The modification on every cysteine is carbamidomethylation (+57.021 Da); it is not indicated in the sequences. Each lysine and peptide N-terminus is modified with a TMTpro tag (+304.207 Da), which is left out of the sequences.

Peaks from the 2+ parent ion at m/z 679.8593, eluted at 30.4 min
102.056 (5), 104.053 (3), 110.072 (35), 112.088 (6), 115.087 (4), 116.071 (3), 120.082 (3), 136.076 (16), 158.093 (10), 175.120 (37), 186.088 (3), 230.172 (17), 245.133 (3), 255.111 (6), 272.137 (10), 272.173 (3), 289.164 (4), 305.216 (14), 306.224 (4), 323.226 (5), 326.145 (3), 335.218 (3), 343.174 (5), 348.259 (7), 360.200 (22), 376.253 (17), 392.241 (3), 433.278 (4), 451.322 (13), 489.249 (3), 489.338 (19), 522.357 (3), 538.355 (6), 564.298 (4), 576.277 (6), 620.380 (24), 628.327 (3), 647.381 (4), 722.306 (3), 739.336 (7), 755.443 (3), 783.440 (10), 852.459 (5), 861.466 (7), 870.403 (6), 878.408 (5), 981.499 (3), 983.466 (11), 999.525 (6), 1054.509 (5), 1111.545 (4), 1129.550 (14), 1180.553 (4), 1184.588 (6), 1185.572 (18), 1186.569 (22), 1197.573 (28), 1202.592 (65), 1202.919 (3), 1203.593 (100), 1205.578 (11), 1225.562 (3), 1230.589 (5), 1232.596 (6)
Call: ALMYSEANR
Reliability: 99%
Modifications: only the fixed ones; Elemental formula: C52[13C]7H96N14[15N]2O18S; Calculated mass: 1357.6985 Da; Explained intensity: 38%; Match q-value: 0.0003
Identified fragments:
| m/z | ion |
|---|---|
| 102.056 | Imm-E |
| 104.053 | Imm-M |
| 112.088 | Imm-R-NH3 |
| 136.076 | Imm-Y |
| 158.093 | y1-NH3 |
| 175.120 | y1 |
| 272.137 | y2-NH3 |
| 289.164 | y2 |
| 305.216 | cleaved tag |
| 343.174 | y3-NH3 |
| 348.259 | a1 |
| 360.200 | y3 |
| 376.253 | b1 |
| 489.249 | y4 |
| 489.338 | b2 |
| 576.277 | y5 |
| 620.380 | b3 |
| 722.306 | y6-NH3 |
| 739.336 | y6 |
| 755.443 | a4 |
| 783.440 | b4 |
| 852.459 | b5-H2O |
| 981.499 | b6-H2O |
| 983.466 | y8 |
| 999.525 | b6 |
| 1184.588 | b8 |

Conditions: Species of origin: Mus musculus. Recorded for this sample: material: medial prefrontal cortex. Protease used: trypsin. Data were collected on Orbitrap Fusion Lumos.